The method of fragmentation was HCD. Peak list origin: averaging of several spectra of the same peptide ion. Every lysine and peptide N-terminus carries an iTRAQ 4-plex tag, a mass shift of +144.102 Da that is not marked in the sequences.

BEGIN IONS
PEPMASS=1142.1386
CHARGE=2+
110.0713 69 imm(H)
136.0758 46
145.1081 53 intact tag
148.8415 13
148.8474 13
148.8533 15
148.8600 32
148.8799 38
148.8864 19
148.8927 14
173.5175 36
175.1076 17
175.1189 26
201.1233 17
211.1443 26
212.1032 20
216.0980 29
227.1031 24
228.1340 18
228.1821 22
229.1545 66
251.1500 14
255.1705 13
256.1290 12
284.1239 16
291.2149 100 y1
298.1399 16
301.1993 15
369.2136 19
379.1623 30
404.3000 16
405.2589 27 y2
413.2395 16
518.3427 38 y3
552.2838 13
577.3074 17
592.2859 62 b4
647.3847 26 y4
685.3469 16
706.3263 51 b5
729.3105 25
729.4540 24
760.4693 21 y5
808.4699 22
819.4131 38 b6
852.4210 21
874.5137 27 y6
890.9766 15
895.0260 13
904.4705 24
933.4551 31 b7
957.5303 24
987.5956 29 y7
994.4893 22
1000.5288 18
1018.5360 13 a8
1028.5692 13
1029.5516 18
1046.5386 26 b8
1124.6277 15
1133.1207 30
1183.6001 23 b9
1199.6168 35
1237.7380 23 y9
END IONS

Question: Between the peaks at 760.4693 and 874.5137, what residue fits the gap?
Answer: Measured gap 114.0444 versus residue mass 114.0429: a match to asparagine (N).

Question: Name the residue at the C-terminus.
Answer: K, that is, lysine.

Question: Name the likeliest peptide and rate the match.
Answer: ANFDNLNLHLLNIELNK
Probability correct: 99%
Runners-up: n/a

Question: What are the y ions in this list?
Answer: y1, y2, y3, y4, y5, y6, y7 and y9.

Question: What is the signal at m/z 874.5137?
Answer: The peak at m/z 874.5137 comes from y6, that is, the last 6 residues (NIELNK), charge 1+.